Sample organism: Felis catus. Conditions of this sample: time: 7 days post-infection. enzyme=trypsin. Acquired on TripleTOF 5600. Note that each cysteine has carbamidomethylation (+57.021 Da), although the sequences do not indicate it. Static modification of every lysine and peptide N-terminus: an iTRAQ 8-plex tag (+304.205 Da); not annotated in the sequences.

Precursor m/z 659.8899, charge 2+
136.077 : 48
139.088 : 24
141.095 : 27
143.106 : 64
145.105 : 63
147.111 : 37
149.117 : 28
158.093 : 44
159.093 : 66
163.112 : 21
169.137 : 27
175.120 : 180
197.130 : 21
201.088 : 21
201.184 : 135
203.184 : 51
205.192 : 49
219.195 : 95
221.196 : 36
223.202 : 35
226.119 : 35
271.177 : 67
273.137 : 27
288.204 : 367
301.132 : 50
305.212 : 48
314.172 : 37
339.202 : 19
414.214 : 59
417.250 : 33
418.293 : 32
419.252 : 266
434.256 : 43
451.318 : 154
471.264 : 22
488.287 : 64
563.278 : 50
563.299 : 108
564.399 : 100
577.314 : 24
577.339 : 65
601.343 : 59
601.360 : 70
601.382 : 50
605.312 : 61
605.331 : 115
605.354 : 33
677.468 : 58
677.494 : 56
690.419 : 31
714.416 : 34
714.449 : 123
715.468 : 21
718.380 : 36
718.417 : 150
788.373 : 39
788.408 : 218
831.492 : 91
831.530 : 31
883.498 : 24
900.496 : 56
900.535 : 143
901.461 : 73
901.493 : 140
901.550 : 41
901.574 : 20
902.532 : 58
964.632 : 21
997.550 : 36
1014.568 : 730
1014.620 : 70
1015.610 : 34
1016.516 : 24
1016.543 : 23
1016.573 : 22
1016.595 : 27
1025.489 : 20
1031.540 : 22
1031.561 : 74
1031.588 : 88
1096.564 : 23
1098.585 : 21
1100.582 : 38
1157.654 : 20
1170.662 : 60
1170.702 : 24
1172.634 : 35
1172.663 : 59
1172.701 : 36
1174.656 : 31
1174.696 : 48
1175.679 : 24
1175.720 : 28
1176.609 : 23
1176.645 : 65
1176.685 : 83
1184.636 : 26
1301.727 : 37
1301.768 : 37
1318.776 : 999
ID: NWLLAELR [almost certain]
PTMs: only the fixed ones; Formula: C54[13C]7H99N16[15N]O15; Share of listed intensity explained: 52%; Bond coverage: 7 of 7; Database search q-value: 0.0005; Observed mass: 1317.765 Da
Peak labels:
mz,ion
158.09,y1-NH3
159.09,Imm-W
175.12,y1
271.18,y2-NH3
288.20,y2
305.21,intact tag
314.17,internal-LAE
417.25,y3
419.25,b1
471.26,y4-NH3
488.29,y4
577.34,a2
601.36,y5
605.33,b2
690.42,a3
714.45,y6
718.42,b3
831.49,b4
883.50,y7-NH3
900.54,y7
902.53,b5
1014.57,b6-NH3
1031.59,b6
1318.78,precursor